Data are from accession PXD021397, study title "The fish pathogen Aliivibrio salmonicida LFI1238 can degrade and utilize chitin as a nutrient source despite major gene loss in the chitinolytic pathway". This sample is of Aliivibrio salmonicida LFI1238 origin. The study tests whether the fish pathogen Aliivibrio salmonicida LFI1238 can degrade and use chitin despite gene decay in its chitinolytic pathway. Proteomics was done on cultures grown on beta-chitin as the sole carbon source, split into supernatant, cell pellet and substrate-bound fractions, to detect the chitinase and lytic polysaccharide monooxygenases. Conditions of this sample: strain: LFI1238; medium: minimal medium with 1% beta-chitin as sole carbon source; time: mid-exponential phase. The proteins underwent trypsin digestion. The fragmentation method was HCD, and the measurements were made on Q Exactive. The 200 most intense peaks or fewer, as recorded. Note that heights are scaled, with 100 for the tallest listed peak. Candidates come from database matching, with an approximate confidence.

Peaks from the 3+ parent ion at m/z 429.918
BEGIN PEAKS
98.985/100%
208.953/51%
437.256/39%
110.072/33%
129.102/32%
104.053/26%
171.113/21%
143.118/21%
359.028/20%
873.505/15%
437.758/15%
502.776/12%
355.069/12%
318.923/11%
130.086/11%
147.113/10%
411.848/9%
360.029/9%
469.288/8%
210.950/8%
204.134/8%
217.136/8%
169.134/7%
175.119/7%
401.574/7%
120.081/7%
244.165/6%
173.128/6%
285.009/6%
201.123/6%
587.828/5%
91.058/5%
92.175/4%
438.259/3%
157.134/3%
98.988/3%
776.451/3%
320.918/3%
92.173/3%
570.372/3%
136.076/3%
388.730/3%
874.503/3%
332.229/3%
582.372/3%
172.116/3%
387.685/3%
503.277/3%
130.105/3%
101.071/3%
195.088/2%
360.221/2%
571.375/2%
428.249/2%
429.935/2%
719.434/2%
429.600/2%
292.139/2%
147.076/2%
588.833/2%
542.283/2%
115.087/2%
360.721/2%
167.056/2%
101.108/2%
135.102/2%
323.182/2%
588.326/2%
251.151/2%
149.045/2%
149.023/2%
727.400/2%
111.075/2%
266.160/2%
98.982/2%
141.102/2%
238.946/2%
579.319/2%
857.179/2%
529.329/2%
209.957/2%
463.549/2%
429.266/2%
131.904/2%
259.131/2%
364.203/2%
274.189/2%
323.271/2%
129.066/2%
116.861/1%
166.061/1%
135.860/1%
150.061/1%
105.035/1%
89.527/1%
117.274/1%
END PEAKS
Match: IGIMPGHIHK(cam)K
Estimated probability: 0.70
Alternative assignments: other (confidence 0.30)
Marked peaks: 147.113: y1, 332.229: y2, 469.288: y3, 582.372: y4, 719.434: y5, 360.221: y5²⁺, 776.451: y6, 388.730: y6²⁺, 873.505: y7, 437.256: y7²⁺, 502.776: y8²⁺, 587.828: y10²⁺, 171.113: b2, 129.102: y1-H2O, 130.086: y1-NH3, 579.319: y10-NH3²⁺, 143.118: a2, 292.139: internal PGH, 542.283: internal PGHIH, 727.400: internal PGHIHK(cam), 101.108: Imm-K, 104.053: Imm-M, 110.072: Imm-H, 111.075: Imm-H M+1, 130.105: y1-H2O M+1, 172.116: b2 M+1, 360.721: y5²⁺ M+1, 437.758: y7²⁺ M+1, 438.259: y7²⁺ M+2, 503.277: y8²⁺ M+1, 588.326: y10²⁺ M+1, 588.833: y10²⁺ M+2, 874.503: y7 M+1